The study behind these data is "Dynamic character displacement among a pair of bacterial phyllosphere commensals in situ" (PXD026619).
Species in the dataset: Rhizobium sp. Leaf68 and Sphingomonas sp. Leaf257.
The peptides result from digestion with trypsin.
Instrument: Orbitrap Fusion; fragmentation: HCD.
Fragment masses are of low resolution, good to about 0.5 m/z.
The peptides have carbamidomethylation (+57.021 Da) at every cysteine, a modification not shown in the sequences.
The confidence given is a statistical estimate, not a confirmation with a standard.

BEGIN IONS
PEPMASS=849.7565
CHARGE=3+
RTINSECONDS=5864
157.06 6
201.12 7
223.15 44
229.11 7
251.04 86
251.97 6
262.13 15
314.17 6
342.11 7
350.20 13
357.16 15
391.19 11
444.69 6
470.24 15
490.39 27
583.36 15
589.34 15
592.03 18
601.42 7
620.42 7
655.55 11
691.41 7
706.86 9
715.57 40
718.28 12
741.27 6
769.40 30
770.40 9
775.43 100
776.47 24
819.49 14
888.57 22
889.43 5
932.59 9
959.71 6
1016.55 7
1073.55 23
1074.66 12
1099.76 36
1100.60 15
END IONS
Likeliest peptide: SYVPPFQLGEPMQGGAIGEVVESR
Confidence: confident, 99%
Modifications: none | Intensity explained: 75% | Precursor neutral mass: 2546.248 Da | Order taken from the database: S1-Y2, P4-F6, G9-E10, P11-M12, S23-R24
Fragment matches:
775.43 y7
251.04 b2
223.15 a2
715.57 y14(2+)
1099.76 y21(2+)
490.39 y4
776.47 y7 isotope
1073.55 y11
888.57 y8
262.13 y2
589.34 y5
819.49 b7
350.20 b3
718.28 y6
1074.66 y11 isotope
391.19 y3
932.59 b8
1016.55 y10
691.41 b6
601.42 y12(2+)
157.06 y1-H2O
959.71 y9
444.69 y8(2+)
889.43 y8 isotope